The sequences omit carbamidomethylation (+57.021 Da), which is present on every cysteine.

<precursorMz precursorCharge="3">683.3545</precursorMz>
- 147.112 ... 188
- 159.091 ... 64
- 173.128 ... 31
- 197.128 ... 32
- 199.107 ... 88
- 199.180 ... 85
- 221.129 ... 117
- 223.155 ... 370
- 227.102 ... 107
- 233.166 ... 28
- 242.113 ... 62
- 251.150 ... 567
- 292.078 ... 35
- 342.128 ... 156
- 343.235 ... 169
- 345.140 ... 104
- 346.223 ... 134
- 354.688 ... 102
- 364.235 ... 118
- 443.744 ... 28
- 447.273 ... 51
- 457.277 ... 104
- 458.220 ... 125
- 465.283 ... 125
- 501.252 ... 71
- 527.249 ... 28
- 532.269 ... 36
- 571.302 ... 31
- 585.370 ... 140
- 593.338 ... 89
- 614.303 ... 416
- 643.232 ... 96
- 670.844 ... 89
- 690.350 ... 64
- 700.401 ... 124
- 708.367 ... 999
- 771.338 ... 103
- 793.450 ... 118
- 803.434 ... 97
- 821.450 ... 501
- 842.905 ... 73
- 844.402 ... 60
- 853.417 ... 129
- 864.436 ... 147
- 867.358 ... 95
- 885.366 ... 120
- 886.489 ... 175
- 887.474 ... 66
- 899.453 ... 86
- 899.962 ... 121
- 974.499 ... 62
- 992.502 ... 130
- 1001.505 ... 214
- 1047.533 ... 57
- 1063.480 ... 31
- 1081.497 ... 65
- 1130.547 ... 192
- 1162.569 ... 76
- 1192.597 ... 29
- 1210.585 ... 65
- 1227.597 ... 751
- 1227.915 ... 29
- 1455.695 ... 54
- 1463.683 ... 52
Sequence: HLLTQDLPEDWDKNPVK [secure]
Mods: none
Protein: Protein disulfide-isomerase (100121753, A0A7M7G6G1)
Taxon: Nasonia vitripennis
Order taken from the database: H1-L2, P15-V16
Annotation: 147.11 = y1, 159.09 = immonium W, 197.13 = PV internal, 199.11 = PE-CO internal, 223.16 = a2, 227.10 = PE internal, 251.15 = b2, 342.13 = PED internal, 343.24 = y3, 345.14 = TQD internal, 346.22 = b3-H2O, 354.69 = b6²⁺, 364.24 = b3, 443.74 = y7²⁺, 447.27 = b4-H2O, 457.28 = y4, 465.28 = b4, 501.25 = y8²⁺, 585.37 = y5, 593.34 = b5, 614.30 = y10²⁺, 643.23 = PEDWD internal, 670.84 = y11²⁺, 690.35 = b6-H2O, 700.40 = y6, 708.37 = b6, 793.45 = a7, 803.43 = b7-H2O, 821.45 = b7, 842.91 = y14²⁺, 844.40 = b14-H2O²⁺, 853.42 = b14²⁺, 886.49 = y7, 899.45 = y15²⁺, 899.96 = y15²⁺ 13C, 1001.51 = y8, 1047.53 = b9, 1130.55 = y9, 1162.57 = b10, 1210.59 = y10-NH3, 1227.60 = y10, 1455.70 = y12, 1463.68 = b12

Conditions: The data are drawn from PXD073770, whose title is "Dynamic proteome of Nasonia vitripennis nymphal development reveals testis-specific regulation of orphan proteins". Source organism: Nasonia vitripennis. Digestion enzyme: trypsin. The data come from Q Exactive HF.